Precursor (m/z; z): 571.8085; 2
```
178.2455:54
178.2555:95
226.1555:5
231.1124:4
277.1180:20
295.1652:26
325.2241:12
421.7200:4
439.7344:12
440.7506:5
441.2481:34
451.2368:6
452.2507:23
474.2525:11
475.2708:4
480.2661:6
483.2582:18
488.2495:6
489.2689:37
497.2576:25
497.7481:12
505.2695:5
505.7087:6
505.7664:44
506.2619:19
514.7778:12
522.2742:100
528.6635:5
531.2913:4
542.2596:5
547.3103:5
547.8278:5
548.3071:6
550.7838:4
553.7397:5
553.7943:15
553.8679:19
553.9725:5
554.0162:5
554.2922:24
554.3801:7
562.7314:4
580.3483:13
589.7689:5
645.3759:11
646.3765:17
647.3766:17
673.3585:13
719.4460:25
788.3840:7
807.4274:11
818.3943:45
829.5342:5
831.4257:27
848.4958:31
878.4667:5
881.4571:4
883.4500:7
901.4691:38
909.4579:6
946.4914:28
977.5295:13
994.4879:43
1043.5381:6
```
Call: VPKPPSIEEF [0.99]
Modifications: none
Calculated mass: 1141.6019 Da
Share of listed intensity explained: 29%
Bond coverage: 6 of 9
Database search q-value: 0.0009
Organism: Homo sapiens
Interpreted peaks:
y7	818.39
y8	946.49
y9	1043.54
y9^2	522.27
b3	325.22
b7	719.45
b8	848.50
b9	977.53
b9^2	489.27
y2-18	277.12
b9-18^2	480.27

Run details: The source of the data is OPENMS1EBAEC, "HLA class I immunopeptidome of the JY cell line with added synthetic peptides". The material is from Homo sapiens. Sample details: strain: JY cell line. The experiment did not involve protease digestion of the sample. Fragmentation | CID.